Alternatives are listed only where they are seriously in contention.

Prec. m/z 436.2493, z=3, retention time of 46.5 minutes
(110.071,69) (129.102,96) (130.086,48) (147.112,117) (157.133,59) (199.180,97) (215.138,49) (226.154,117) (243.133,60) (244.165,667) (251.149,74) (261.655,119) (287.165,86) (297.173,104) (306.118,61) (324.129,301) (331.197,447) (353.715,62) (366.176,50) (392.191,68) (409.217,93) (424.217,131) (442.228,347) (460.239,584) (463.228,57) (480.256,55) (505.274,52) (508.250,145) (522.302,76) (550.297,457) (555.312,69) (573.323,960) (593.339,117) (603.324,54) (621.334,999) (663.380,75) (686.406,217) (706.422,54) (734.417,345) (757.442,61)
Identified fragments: 147.112 = y1+ +K; 244.165 = y2+ +P; 331.197 = y3+ +S; 460.239 = y4+ +E; 573.323 = y5+ +L; 287.165 = y5++; 686.406 = y6+ +L; 757.442 = y7+ +A; 324.129 = b3+ +ADH; 550.297 = b5+ +LL; 621.334 = b6+ +A; 734.417 = b7+ +L; 129.102 = y1-H2O+; 130.086 = y1-NH3+; 226.154 = y2-H2O+; 442.228 = y4-H2O+; 555.312 = y5-H2O+; 306.118 = b3-H2O+; 603.324 = b6-H2O+; 522.302 = a5+; 593.339 = a6+; 706.422 = a7+; 215.138 = LE-CO internal; 243.133 = LE internal; 251.149 = HL internal; 366.176 = DHL internal; 110.071 = H immonium
Suggested sequence: ADHLLALLESPK (0.99)
Modified residues: none; Calculated monoisotopic mass: 1305.7293 Da; Explained intensity: 86%; Backbone bonds with an ion: 8 of 11; Observed mass: 1305.726 Da

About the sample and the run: This one is from Homo sapiens. The technique used to fragment the peptides was HCD.